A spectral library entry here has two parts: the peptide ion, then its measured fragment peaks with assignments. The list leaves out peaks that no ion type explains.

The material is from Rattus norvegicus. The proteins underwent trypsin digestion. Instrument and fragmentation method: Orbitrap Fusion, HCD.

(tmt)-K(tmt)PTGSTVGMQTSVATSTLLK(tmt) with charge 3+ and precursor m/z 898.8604
212.103=8% (internal-QT-H2O)
230.112=6% (internal-QT)
230.170=91% (whole tag)
376.276=64% (y1)
393.271=6% (b3²⁺)
421.779=10% (b4²⁺)
465.295=29% (b5²⁺)
489.360=40% (y2)
506.814=19% (b6-H2O²⁺)
515.819=71% (b6²⁺)
556.347=9% (b7-H2O²⁺)
559.433=14% (a1)
565.354=34% (b7²⁺)
587.430=47% (b1)
593.864=100% (b8²⁺)
602.444=21% (y3)
659.385=18% (b9²⁺)
703.495=11% (y4)
723.414=28% (b10²⁺)
764.933=20% (b11-H2O²⁺)
790.524=12% (y5)
808.451=13% (b12-H2O²⁺)
891.570=16% (y6)
962.608=18% (y7)
1002.633=9% (a6)
1030.629=12% (b6)
1101.702=6% (a7)
1129.702=10% (b7)
1186.717=14% (b8)
How sure: 99%